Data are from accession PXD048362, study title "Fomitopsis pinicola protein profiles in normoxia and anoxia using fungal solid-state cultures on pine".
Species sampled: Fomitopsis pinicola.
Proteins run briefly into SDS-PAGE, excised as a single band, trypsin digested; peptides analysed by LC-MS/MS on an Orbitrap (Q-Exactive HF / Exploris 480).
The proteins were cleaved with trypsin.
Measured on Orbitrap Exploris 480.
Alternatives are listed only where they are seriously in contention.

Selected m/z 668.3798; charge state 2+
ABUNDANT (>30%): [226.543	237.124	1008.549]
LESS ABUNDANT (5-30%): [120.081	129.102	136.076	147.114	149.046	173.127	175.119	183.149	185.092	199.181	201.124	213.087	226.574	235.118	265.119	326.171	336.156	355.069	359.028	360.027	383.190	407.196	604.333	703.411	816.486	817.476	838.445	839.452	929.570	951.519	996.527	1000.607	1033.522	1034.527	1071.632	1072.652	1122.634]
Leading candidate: TYAAILVAEGSLK (prob. 99%)
Mods: none
Explained intensity: 28%
Bonds covered: 6 of 12
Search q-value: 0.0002
Source protein: cysteine--tRNA ligase (FOMPIDRAFT_1113207, S8FU15)
Measured neutral mass: 1334.745 Da
Residues the ladder does not order: T1-Y2, L6-V7, A8-L12
Ion assignments: {"129.102": "y(1)-H2O", "136.076": "imm Y", "147.114": "y(1)", "237.124": "a(2)", "265.119": "b(2)", "336.156": "b(3)", "407.196": "b(4)", "604.333": "y(6)", "816.486": "y(8)", "929.570": "y(9)", "1000.607": "y(10)"}